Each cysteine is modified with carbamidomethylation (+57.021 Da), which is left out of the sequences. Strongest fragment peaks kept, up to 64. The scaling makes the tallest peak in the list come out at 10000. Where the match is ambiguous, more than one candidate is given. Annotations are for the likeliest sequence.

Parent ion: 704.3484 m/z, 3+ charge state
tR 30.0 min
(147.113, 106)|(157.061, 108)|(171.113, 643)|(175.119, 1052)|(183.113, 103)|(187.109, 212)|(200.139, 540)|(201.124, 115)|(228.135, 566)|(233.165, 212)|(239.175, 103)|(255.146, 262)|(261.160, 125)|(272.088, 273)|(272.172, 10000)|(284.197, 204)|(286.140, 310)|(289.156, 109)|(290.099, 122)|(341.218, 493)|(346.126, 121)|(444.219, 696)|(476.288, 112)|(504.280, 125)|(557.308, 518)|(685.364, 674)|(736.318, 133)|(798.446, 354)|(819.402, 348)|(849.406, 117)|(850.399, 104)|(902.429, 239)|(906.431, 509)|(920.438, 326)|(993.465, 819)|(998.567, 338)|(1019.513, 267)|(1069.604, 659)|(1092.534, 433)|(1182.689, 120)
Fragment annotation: 175.119 y1 | 272.172 y2 | 444.219 y4 | 557.308 y5 | 819.402 y7 | 906.431 y8 | 993.465 y9 | 1092.534 y10 | 171.113 b2 | 284.197 b3 | 341.218 b4 | 504.280 b5 | 849.406 b8 | 920.438 b9 | 1019.513 b10 | 255.146 y2-NH3 | 902.429 b9-H2O | 476.288 a5 | 187.109 internal VS | 233.165 internal FL-CO | 261.160 internal FL | 272.088 internal SSD-H2O | 286.140 internal DAV | 290.099 internal SSD | 346.126 internal TED
Likeliest peptide: GILGYTEDAVVSSDFLGDPR
How sure: almost certain, 99%
Not ruled out: none in contention
PTMs: none
Elemental formula: C93H143N23O33
Error: +0.7 ppm
Bonds covered: 14 of 19
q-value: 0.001
Order not fixed by the main ion series: G1-I2, T6-D8, D14-F15, G17-D18

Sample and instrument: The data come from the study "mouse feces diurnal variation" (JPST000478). The study examines diurnal variation of the mouse fecal metaproteome. Feces were collected at several time points of the day (T1–T3) on several days (D1–D3), apparently from several mice, and analysed by shotgun proteomics. Digestion was done with trypsin. Analysis was carried out on Q Exactive.